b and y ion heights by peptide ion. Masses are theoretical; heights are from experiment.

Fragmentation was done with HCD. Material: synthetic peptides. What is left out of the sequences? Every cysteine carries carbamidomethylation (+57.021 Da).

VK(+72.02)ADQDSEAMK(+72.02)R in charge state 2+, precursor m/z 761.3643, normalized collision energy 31
175.119   206 <y_1>
300.192   845 <b_2>
371.229   213 <b_3>
375.235   105 <y_2>
454.711   2 <y_7 2+>
473.212   4 <b_8 2+>
486.256   82 <b_4>
506.276   113 <y_3>
518.740   3 <y_8 2+>
576.253   6 <y_9 2+>
577.313   155 <y_4>
614.314   19 <b_5>
674.308   1 <b_11 2+>
706.355   68 <y_5>
711.830   73 <y_11 2+>
729.341   12 <b_6>
793.387   278 <y_6>
816.373   6 <b_7>
908.414   217 <y_7>
945.416   2 <b_8>
1016.453   8 <b_9>
1036.473   251 <y_8>
1147.494   1 <b_10>
1151.500   384 <y_9>
1222.537   999 <y_10>
1422.653   23 <y_11>

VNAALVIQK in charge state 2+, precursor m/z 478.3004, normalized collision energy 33
147.113   664 <y_1>
214.119   999 <b_2>
275.171   513 <y_2>
285.156   383 <b_3>
356.193   115 <b_4>
388.255   803 <y_3>
469.277   197 <b_5>
487.324   537 <y_4>
600.408   702 <y_5>
671.445   678 <y_6>
742.482   809 <y_7>
856.525   362 <y_8>

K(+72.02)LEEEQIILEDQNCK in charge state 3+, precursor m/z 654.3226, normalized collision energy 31
147.113   242 <y_1>
222.129   8 <b_3 2+>
307.143   14 <y_2>
314.207   284 <b_2>
351.171   70 <b_5 2+>
415.201   115 <b_6 2+>
443.250   323 <b_3>
471.743   91 <b_7 2+>
528.285   19 <b_8 2+>
549.245   6 <y_4>
572.293   265 <b_4>
584.827   9 <b_9 2+>
630.816   7 <y_10 2+>
701.335   347 <b_5>
770.891   17 <b_12 2+>
829.394   999 <b_6>
906.399   12 <y_7>
942.478   584 <b_7>
1055.562   34 <b_8>
1132.567   6 <y_9>

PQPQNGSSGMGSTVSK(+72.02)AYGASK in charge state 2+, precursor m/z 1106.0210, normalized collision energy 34
147.113   65 <y_1>
226.119   999 <b_2>
234.145   301 <y_2>
305.182   60 <y_3>
362.203   640 <y_4>
451.230   92 <b_4>
525.267   524 <y_5>
596.304   406 <y_6>
796.420   184 <y_7>
883.452   418 <y_8>
982.520   98 <y_9>
993.465   434 <y_20 2+>
1170.600   106 <y_11>
1227.622   243 <y_12>
1358.662   75 <y_13>
1415.683   184 <y_14>
1502.716   189 <y_15>
1589.748   158 <y_16>
1646.769   169 <y_17>
1760.812   173 <y_18>
1985.923   187 <y_20>

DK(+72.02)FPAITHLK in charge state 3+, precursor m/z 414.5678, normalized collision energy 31
147.113   668 <y_1>
199.132   33 <y_3 2+>
232.113   50 <b_3 2+>
249.655   26 <y_4 2+>
260.197   694 <y_2>
280.639   18 <b_4 2+>
306.197   14 <y_5 2+>
316.150   727 <b_2>
390.242   999 <y_7 2+>
397.256   332 <y_3>
463.219   539 <b_3>
463.777   183 <y_8 2+>
498.303   435 <y_4>
560.271   159 <b_4>
563.835   10 <y_9 2+>
611.388   266 <y_5>
631.309   28 <b_5>
682.425   332 <y_6>
779.477   110 <y_7>
845.440   27 <b_7>

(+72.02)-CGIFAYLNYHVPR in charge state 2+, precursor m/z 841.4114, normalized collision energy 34
175.119   999 <y_1>
272.172   430 <y_2>
290.081   115 <b_2>
508.299   91 <y_4>
785.405   164 <y_6>
1061.553   116 <y_8>
1132.590   179 <y_9>
1279.658   116 <y_10>

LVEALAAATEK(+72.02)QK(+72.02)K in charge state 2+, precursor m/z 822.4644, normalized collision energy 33
147.113   240 <y_1>
213.160   86 <b_2>
342.202   44 <b_3>
347.229   87 <y_2>
475.287   539 <y_3>
675.404   482 <y_4>
804.446   228 <y_5>
905.494   663 <y_6>
976.531   999 <y_7>

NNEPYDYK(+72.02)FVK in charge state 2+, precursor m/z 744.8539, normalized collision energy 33
147.113   201 <y_1>
229.093   621 <b_2>
246.181   52 <y_2>
358.136   334 <b_3>
393.250   148 <y_3>
517.763   13 <y_7 2+>
566.290   140 <y_8 2+>
593.366   177 <y_4>
756.429   222 <y_5>
871.456   203 <y_6>
1034.519   214 <y_7>
1131.572   999 <y_8>
1260.615   90 <y_9>